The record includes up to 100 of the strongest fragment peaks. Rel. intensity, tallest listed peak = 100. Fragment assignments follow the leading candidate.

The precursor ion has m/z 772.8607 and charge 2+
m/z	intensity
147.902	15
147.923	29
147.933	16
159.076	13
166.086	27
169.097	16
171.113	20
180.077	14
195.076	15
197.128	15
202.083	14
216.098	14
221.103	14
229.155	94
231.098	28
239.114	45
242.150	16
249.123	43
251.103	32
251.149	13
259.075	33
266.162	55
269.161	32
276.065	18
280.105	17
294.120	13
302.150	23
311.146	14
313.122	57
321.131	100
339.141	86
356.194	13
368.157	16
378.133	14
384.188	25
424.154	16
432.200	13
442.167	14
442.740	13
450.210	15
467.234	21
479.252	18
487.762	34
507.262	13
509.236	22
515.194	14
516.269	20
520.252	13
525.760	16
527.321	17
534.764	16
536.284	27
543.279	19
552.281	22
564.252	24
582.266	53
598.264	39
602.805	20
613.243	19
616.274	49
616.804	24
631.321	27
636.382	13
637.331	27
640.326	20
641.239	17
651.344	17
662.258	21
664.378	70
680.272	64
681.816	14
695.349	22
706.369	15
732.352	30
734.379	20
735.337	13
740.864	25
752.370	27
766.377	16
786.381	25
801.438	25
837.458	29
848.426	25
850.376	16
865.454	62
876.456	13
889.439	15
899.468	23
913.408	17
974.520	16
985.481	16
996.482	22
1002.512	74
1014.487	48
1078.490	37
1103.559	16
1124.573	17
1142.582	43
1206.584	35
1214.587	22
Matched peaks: [(321.131, "b3-H2O"), (339.141, "b3"), (1002.512, "b9"), (680.272, "y5"), (865.454, "b8"), (313.122, "y2"), (582.266, "b5"), (616.274, "y5-CH4SO"), (1014.487, "y9-CH4SO"), (249.123, "y2-CH4SO"), (1142.582, "y10-CH4SO"), (1078.490, "y9"), (1206.584, "y10"), (837.458, "a8"), (166.086, "y1"), (752.370, "b7"), (848.426, "b8-NH3"), (740.864, "parent-CH4SO^2+"), (786.381, "y7-CH4SO"), (616.804, "b11^2+"), (564.252, "b5-H2O"), (899.468, "y8-CH4SO"), (695.349, "b6"), (552.281, "b10^2+"), (1214.587, "b11-H2O"), (467.234, "b4"), (662.258, "y5-H2O"), (543.279, "b10-H2O^2+"), (985.481, "b9-NH3"), (850.376, "y7"), (1103.559, "b10"), (368.157, "internal-HTE"), (424.154, "y3-H2O"), (974.520, "a9"), (450.210, "b4-NH3"), (378.133, "internal-TEM[Oxidation]"), (442.167, "y3"), (311.146, "a3"), (515.194, "internal-HTEM[Oxidation]"), (202.083, "b2"), (681.816, "b12-NH3^2+"), (735.337, "b7-NH3")]
Matches:
  SNHKDLGIHTEM[Oxidation]F, confident
Elemental formula: C66H101N19O22S
Share of listed intensity explained: 50%
Bonds covered: 11 of 12
Organism: Caenorhabditis elegans
Observed mass: 1543.707 Da

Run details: The biological material was derived from Caenorhabditis elegans. The study asks whether the disordered C-terminal domain of the synaptonemal complex protein SYP-4 carries phosphorylation sites that regulate meiotic crossovers in C. elegans. HA-tagged SYP-4 was immunoprecipitated from meiotic nuclei of synchronised young adults (three biological replicates; two trypsin-digested, one chymotrypsin-digested) and analysed for phosphosites. There are no treatment or genotype comparisons. Sample conditions: strain: syp-4::ha(ie29); gfp::cosa-1(meIs8); genotype: HA-tagged SYP-4, GFP-tagged COSA-1; material: meiotic nuclei from germline; time: young adult (48 hours after L1); medium: peptone-enriched nematode growth medium with E. coli OP50; treatment: bait: anti-HA antibody (SYP-4::HA); extract: anti-HA immunoprecipitation, in-gel digestion. Protease: chymotrypsin.